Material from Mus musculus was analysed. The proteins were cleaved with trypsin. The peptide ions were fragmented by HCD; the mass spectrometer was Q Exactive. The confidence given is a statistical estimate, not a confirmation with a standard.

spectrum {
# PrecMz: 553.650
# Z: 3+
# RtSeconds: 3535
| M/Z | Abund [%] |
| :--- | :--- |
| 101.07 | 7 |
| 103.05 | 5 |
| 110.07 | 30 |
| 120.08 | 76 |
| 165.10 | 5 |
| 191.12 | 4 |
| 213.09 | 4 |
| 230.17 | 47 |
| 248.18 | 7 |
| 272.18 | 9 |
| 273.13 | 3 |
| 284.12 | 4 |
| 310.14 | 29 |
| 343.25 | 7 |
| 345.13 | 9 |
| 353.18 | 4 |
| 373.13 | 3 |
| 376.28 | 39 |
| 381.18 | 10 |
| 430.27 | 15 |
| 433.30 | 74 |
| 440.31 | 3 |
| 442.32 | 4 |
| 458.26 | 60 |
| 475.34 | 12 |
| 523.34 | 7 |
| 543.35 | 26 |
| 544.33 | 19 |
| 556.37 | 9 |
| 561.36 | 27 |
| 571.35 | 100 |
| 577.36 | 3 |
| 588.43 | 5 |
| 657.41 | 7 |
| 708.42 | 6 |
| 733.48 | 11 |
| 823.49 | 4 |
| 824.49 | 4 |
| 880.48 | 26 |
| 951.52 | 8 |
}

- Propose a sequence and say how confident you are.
  [TMT6plex]-PMLPPDAFQGK[TMT6plex]
Confidence: near certain, 99%

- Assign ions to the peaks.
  {"imm Q": 101.07, "imm F": 120.08, "int PD": 213.09, "intact tag": 230.17, "int PDA": 284.12, "int PPD": 310.14, "y1": 376.28, "int PPDA": 381.18, "a2": 430.27, "y2": 433.30, "b2": 458.26, "a3": 543.35, "y3-NH3": 544.33, "y3": 561.36, "b3": 571.35, "y4": 708.42, "b6": 880.48, "b7": 951.52}

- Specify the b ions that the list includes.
  b2, b3, b6 and b7.